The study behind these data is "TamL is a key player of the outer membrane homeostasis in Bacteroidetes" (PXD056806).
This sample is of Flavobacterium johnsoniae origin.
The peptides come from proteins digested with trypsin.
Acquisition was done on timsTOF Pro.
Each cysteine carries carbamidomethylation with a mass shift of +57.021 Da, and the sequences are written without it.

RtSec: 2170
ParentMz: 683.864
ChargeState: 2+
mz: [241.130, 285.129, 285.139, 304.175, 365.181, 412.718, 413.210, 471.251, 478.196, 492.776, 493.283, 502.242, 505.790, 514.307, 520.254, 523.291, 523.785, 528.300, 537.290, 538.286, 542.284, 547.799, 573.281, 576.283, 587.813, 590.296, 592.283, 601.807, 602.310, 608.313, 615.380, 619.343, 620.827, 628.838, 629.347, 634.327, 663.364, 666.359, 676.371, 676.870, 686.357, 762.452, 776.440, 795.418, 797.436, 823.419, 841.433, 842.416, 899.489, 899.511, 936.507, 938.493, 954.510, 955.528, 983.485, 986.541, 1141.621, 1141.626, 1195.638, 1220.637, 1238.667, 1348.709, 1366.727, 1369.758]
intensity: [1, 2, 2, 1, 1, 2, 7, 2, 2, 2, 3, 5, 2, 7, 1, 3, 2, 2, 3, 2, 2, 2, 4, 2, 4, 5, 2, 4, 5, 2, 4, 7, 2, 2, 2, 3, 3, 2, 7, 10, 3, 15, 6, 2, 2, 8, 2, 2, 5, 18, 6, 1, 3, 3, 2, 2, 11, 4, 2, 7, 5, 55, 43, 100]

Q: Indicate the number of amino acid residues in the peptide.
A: The peptide has 12 residues.

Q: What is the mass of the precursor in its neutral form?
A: The neutral mass is 1365.713 Da, from (m/z − 1.00728) × 2.

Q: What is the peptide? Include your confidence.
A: {"EPGVHAIHIHEK": "99%"}

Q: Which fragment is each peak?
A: [(365.181, "b4-18"), (413.210, "y3"), (492.776, "y8^2"), (502.242, "b5-18"), (520.254, "b5"), (537.290, "b10-18^2"), (573.281, "b6-18"), (601.807, "b11-18^2"), (602.310, "b11-18^2 M+1"), (619.343, "y11^2"), (663.364, "y5"), (686.357, "b7-18"), (776.440, "y6"), (823.419, "b8-18"), (841.433, "b8"), (936.507, "b9-18"), (954.510, "b9"), (1220.637, "b11"), (1366.727, "precursor")]

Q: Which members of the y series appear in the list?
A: y3, y5, y6, y8 and y11.

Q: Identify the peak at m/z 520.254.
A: It is b5 at m/z 520.254: the first 5 residues (EPGVH), charge 1+.